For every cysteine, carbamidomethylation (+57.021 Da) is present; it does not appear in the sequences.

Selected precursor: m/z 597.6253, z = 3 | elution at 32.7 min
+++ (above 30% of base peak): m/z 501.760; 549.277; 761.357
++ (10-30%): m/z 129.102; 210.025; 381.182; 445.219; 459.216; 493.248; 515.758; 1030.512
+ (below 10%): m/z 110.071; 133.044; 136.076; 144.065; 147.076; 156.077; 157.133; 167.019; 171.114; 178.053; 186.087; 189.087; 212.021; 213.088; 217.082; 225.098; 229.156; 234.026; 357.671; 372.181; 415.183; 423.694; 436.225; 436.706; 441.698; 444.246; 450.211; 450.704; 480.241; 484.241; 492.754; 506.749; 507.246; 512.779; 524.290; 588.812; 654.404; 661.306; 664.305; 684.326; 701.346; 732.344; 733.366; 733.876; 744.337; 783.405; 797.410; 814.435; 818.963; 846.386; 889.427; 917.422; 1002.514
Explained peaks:
mz,ion
549.28,y5
664.31,y6 +D
761.36,y7 +P
381.18,y7++
217.08,b2 +DT
661.31,b5 +CRK
732.34,b6 +A
846.39,b7 +N
423.69,b7++
917.42,b8 +A
459.22,b8++
1030.51,b9 +I
515.76,b9++
744.34,y7-NH3
372.18,y7-H2O++
357.67,b6-H2O++
415.18,b7-NH3++
450.21,b8-H2O++
450.70,b8-NH3++
506.75,b9-H2O++
507.25,b9-NH3++
189.09,a2
889.43,a8
1002.51,a9
186.09,int AN
213.09,int PD
133.04,imm(C(cam))
136.08,imm(Y)
Call: DTCRKANAIPDGPRGY (0.99)
Molecular formula: C74H119N25O25S | Mass error: +0.6 ppm | Bond coverage: 8 of 15 | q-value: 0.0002 | Protein's organism: Homo sapiens | Observed mass: 1789.854 Da

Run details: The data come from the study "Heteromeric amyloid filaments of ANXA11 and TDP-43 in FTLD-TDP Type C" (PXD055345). Organism of origin: Homo sapiens. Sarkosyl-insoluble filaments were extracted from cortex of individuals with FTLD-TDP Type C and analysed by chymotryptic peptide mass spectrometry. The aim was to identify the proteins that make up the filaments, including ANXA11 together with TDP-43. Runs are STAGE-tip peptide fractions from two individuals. Enzyme: chymotrypsin. Instrument and fragmentation method: Q Exactive Plus, HCD.